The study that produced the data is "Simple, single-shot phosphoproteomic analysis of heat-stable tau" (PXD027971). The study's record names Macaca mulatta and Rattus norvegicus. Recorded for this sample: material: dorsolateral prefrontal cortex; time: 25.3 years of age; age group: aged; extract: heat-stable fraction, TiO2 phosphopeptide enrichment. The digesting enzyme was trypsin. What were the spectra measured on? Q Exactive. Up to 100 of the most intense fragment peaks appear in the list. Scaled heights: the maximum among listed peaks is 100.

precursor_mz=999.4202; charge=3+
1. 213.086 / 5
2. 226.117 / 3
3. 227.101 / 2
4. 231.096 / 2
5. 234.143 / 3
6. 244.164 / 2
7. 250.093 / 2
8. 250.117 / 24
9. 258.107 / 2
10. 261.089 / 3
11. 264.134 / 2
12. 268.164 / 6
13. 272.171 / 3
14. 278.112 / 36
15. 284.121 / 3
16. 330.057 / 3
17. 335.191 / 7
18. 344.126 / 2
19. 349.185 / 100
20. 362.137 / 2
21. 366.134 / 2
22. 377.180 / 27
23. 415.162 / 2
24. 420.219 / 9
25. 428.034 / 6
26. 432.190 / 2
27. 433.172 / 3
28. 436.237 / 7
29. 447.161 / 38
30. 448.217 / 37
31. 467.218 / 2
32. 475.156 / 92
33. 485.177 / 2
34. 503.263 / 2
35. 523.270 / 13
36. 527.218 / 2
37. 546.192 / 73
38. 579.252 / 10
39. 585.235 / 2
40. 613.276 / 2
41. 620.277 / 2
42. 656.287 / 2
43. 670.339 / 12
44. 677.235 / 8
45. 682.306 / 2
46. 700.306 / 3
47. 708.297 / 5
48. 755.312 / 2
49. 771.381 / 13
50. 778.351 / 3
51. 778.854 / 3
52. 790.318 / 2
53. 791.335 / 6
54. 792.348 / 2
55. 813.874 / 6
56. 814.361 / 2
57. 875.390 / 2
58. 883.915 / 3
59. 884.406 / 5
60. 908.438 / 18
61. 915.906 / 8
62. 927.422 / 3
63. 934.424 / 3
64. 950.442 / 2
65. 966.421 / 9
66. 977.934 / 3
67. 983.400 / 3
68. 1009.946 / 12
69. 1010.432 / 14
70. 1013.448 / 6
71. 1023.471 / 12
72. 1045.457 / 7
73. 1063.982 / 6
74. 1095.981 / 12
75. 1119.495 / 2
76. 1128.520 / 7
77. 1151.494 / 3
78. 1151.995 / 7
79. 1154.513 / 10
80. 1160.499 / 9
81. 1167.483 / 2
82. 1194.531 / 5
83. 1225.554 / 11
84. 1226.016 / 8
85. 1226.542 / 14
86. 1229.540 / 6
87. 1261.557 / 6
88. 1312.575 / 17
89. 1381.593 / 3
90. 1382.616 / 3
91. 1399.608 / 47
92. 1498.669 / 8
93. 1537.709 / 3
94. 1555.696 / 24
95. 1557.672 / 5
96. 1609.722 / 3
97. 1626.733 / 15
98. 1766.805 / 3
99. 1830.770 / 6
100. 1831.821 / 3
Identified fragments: 213.09 [int(ET-H2O)], 231.10 [int(ET)], 234.14 [y2], 261.09 [int(ME)], 268.16 [int(PVA)], 278.11 [b3-H3PO4], 335.19 [y3], 344.13 [int(MET-H2O)], 362.14 [int(MET)], 377.18 [b4-H3PO4], 433.17 [int(AMET)], 436.24 [y4], 447.16 [a4], 448.22 [b5-H3PO4], 475.16 [b4], 485.18 [int(MDHT)], 523.27 [y5], 546.19 [b5], 579.25 [b6-H3PO4], 613.28 [y11^2+], 670.34 [y6], 677.24 [b6], 700.31 [y13^2+], 708.30 [b7-H3PO4], 771.38 [y7], 778.35 [y15^2+], 778.85 [y15^2+ isotope], 813.87 [y16^2+], 908.44 [y8], 915.91 [y18^2+], 934.42 [y19-CH4SO^2+], 966.42 [y19^2+], 977.93 [y20-CH4SO^2+], 1009.95 [y20^2+], 1023.47 [y9], 1045.46 [y21^2+], 1063.98 [y22-CH4SO^2+], 1095.98 [y22^2+], 1151.49 [y23-H2O^2+], 1152.00 [y23-NH3^2+], 1154.51 [y10], 1160.50 [y23^2+], 1225.55 [y11], 1226.02 [y24^2+], 1229.54 [y25-CH4SO^2+], 1261.56 [y25^2+], 1312.58 [y12], 1381.59 [y13-H2O], 1399.61 [y13], 1498.67 [y14], 1555.70 [y15], 1609.72 [y16-NH3], 1626.73 [y16], 1830.77 [y18]
Putative peptide: [Gln->pyro-Glu]-QS[Phospho]PVAMETASTGM[Oxidation]AGVSSAMDHTFSTTSK
P(correct): 99%
Formula: C119H191N32O50PS3 | Error: +3.4 ppm | Intensity explained: 71% | Cleavages seen: 23 of 28 | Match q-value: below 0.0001 | Species: Macaca mulatta | Neutral mass: 2995.239 Da